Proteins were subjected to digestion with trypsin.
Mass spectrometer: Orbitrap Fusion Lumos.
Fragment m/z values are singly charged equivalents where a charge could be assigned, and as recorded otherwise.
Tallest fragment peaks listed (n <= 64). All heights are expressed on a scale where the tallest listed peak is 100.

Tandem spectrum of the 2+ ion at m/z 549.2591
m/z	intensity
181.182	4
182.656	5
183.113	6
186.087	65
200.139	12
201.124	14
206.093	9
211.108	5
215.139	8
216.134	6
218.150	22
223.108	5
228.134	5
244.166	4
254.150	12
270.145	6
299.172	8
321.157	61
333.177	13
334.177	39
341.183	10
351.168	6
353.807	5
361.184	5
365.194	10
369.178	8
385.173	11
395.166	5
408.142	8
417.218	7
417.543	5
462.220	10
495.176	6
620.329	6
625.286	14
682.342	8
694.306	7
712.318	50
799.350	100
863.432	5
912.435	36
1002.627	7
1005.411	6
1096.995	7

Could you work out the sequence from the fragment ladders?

The precursor is at m/z 549.2591, its charge is 2+, and its neutral mass is 1096.504 Da.

Start at 19.018 (water plus a proton) and follow the y series from the C-terminus:
y2 218.150: +199.132 = a mass that would fit A + K
y3 333.177: +115.027 = D
y4 462.220: +129.043 = E
y5 625.286: +163.066 = Y
y6 712.318: +87.032 = S
y7 799.350: +87.032 = S
y8 912.435: +113.085 = L/I
From the final y ion to the full peptide (MH+): 185.08 = a mass that would fit A + N, or G + Q

b series read N-terminus first; origin at a proton (1.007):
b2 186.087: +185.080 = a mass that would fit A + N, or G + Q
b3 299.172: +113.085 = L/I

So far the sequence reads <gap 185.080>LSSYED<gap 199.132>, with masses in place of the unread parts. I and L are not distinguished.

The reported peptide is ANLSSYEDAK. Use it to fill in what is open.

185.080 = AN (calculated 185.080)
199.132 = AK (calculated 199.132)
Whole peptide: calculated 1096.504 Da, measured 1096.504.

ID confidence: almost certain
Fragment ions: 218.150: y2 | 333.177: y3 | 462.220: y4 | 625.286: y5 | 712.318: y6 | 799.350: y7 | 912.435: y8 | 186.087: b2 | 299.172: b3 | 200.139: y2-H2O | 201.124: y2-NH3 | 694.306: y6-H2O | 369.178: b4-NH3 | 228.134: int NL | 408.142: int YED | 495.176: int SYED